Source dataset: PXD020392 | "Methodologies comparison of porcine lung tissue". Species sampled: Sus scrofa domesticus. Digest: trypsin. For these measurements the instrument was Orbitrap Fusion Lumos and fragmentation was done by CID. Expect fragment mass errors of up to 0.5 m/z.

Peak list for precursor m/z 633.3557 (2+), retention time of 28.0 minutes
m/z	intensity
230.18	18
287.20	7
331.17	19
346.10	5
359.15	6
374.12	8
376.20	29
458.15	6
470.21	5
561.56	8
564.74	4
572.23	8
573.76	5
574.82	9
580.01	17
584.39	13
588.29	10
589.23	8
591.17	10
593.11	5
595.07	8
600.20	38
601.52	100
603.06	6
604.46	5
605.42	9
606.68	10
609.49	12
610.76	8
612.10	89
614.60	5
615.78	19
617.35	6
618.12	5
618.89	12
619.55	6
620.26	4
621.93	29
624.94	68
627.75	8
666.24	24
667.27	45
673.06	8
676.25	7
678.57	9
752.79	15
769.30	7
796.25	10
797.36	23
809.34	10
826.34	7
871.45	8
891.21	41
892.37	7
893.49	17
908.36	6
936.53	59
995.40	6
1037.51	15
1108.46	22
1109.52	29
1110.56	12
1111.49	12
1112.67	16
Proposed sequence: [TMT6plex]-GSPEPVPTPR (fairly confident)
PTMs: a TMT 6/10/11-plex tag on the N-terminus
Precursor error: -0.8 ppm
Share of listed intensity explained: 12%
Bonds covered: 5 of 9
Order taken from the database: P3-E4, P5-V6, T8-R10
Fragment matches: 287.20: b1+; 346.10: a2+; 374.12: b2+; 470.21: y4+; 572.23: a4+; 600.20: b4+; 666.24: y6+; 796.25: b6+; 893.49: b7+